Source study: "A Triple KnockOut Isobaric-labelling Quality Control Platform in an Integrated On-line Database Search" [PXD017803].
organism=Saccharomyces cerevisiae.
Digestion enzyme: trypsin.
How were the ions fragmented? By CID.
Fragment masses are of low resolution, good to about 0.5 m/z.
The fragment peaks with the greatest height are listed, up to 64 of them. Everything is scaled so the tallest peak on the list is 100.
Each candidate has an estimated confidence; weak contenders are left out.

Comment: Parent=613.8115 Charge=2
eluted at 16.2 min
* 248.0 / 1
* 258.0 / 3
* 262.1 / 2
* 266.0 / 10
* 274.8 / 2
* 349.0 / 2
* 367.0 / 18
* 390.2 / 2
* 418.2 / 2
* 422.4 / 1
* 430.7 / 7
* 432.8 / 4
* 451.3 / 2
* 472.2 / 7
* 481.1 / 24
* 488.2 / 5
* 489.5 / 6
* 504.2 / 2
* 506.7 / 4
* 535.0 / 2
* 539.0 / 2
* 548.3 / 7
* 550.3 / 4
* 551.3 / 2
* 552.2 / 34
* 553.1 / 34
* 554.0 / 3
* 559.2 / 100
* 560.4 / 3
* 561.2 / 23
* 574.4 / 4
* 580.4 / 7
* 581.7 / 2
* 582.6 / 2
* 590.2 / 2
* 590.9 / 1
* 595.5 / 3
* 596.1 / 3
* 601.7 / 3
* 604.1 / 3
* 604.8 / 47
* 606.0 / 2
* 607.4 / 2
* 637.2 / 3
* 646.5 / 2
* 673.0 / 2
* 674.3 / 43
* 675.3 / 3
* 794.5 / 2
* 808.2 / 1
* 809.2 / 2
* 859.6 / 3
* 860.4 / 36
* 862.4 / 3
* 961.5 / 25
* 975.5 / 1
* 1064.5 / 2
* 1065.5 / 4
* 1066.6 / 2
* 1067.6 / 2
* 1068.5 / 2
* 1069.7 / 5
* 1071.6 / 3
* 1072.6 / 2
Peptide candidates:
1. (itraq8)-GAAGIWTC(cam)S | 0.99
PTMs: an iTRAQ 8-plex tag on the N-terminus and carbamidomethylation on C8
Formula: C46[13C]7H83N14[15N]O16S
Monoisotopic mass: 1225.6068 Da
Error: +1.3 ppm
Matched intensity: 45%
Protein: Large ribosomal subunit protein eL43A (RPL43A, P0CX25)
Termini: one end was not made by the enzyme
Stretches of unproven order: G1-A3, C8-S9
Assignments: 266.0 (y2); 349.0 (y3-H2O); 367.0 (y3); 504.2 (b3); 553.1 (y4); 554.0 (y4 M+1); 561.2 (b4); 604.8 (p-H2O²⁺); 674.3 (b5); 675.3 (b5 M+1); 860.4 (b6); 961.5 (b7)